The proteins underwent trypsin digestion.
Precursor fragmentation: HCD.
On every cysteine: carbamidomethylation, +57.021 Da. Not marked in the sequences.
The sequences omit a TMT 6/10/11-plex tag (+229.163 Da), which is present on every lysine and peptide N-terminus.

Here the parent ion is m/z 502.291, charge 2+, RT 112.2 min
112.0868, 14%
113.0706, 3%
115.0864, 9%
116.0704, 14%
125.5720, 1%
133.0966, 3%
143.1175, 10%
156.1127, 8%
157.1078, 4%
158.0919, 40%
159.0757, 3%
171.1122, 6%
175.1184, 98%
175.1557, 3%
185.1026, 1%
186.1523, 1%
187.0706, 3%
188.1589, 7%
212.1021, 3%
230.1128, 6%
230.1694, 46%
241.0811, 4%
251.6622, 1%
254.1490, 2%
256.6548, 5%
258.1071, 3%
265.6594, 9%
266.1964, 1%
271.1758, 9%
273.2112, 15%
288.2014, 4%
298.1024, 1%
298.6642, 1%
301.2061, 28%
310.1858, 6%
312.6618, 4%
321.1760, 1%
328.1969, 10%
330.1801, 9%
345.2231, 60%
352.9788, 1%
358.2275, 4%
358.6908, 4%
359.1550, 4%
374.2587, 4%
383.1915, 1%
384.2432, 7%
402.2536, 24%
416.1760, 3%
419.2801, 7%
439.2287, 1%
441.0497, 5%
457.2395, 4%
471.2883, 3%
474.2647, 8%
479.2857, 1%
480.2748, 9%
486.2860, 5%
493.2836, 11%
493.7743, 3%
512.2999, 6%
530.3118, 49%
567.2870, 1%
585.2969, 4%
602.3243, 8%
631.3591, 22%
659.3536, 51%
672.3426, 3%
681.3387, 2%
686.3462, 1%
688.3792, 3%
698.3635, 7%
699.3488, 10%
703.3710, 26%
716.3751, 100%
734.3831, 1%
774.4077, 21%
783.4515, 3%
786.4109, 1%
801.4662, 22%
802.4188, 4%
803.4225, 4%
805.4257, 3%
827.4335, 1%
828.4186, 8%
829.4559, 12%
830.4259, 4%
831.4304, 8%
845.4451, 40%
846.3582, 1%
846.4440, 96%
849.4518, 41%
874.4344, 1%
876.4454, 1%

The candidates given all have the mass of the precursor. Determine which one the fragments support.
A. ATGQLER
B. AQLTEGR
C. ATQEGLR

C
b and y ions with a match: 6 for A, 4 for B and 12 for C.

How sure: high, 99%
Identified fragments: 716.3751 [b5]; 175.1184 [y1]; 345.2231 [y3]; 659.3536 [b4]; 530.3118 [b3]; 230.1694 [whole tag]; 158.0919 [y1-NH3]; 301.2061 [b1]; 703.3710 [y6]; 402.2536 [b2]; 801.4662 [a6]; 631.3591 [a4]; 273.2112 [a1]; 112.0868 [imm. R-NH3]; 829.4559 [b6]; 493.2836 [prec-H2O 2+]; 143.1175 [internal GL-CO]; 699.3488 [b5-NH3]; 328.1969 [y3-NH3]; 271.1758 [y2-NH3]; 602.3243 [y5]; 474.2647 [y4]; 384.2432 [b2-H2O]; 698.3635 [b5-H2O]; 171.1122 [internal GL]; 230.1128 [internal TQ]; 512.2999 [b3-H2O]; 288.2014 [y2]; 374.2587 [a2]; 359.1550 [internal TQE]; 457.2395 [y4-NH3]; 157.1078 [y1-H2O]; 585.2969 [y5-NH3]; 187.0706 [internal EG]; 688.3792 [a5]; 159.0757 [internal EG-CO]; 493.7743 [prec-NH3 2+]; 416.1760 [internal TQEG]; 258.1071 [internal QE]; 212.1021 [internal TQ-H2O]; 686.3462 [y6-NH3]